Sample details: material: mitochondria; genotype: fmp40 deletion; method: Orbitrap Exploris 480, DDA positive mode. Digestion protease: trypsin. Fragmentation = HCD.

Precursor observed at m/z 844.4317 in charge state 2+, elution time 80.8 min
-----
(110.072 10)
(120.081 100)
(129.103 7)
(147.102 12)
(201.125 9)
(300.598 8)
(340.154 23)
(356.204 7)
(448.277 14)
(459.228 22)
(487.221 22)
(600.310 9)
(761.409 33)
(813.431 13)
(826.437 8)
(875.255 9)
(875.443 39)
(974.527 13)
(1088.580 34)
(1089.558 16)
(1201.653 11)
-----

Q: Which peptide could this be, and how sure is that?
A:
#1 (pyro)-QLDFINVNPSETSLK 99%

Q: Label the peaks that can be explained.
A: {"y4": 448.277, "y7": 761.409, "y8": 875.443, "y9": 974.527, "y10": 1088.580, "y11": 1201.653, "b3": 340.154, "b4": 487.221, "b5": 600.310, "b7": 813.431, "y1-H2O": 129.103, "a4": 459.228, "int SL": 201.125, "immonium F": 120.081}

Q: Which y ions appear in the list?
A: y4, y7, y8, y9, y10 and y11.

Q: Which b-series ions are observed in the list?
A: b3, b4, b5 and b7.

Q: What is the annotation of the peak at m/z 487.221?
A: m/z 487.221, ion b4, the first 4 residues (QLDF), charge 1+.

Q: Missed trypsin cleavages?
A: None were missed.